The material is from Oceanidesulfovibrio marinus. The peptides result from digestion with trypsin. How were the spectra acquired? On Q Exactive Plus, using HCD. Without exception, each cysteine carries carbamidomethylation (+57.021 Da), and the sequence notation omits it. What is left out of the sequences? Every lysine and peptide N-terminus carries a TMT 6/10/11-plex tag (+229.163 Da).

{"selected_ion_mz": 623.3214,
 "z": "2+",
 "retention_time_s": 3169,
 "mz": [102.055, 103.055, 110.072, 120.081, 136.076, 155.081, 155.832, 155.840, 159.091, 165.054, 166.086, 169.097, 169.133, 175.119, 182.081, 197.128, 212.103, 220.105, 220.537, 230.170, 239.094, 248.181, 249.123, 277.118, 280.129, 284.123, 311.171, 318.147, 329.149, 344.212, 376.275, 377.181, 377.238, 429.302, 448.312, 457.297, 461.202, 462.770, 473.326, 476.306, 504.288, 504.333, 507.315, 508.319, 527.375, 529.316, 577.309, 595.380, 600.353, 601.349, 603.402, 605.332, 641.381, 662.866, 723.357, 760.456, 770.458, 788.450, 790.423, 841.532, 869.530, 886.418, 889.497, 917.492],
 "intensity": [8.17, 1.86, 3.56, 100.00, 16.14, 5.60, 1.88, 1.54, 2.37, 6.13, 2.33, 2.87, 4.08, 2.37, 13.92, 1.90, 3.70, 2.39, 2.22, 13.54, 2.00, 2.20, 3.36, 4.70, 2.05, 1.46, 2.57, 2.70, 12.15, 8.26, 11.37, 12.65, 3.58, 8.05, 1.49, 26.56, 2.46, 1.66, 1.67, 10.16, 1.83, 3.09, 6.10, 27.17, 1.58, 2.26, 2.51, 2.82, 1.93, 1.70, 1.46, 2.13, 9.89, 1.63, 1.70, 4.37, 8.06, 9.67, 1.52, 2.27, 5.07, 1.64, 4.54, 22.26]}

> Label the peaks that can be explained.
182.081 (y1+); 329.149 (y2+); 344.212 (b1+); 457.297 (b2+); 641.381 (b4+); 788.450 (b5+); 917.492 (b6+); 429.302 (a2+); 760.456 (a5+); 889.497 (a6+); 249.123 (int. FE-CO); 277.118 (int. FE); 461.202 (int. PSFE); 102.055 (imm. E); 120.081 (imm. F); 136.076 (imm. Y); 230.170 (whole tag)

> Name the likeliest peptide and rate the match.
NIPSFEFY
ID confidence: confident

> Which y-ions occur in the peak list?
y1 and y2.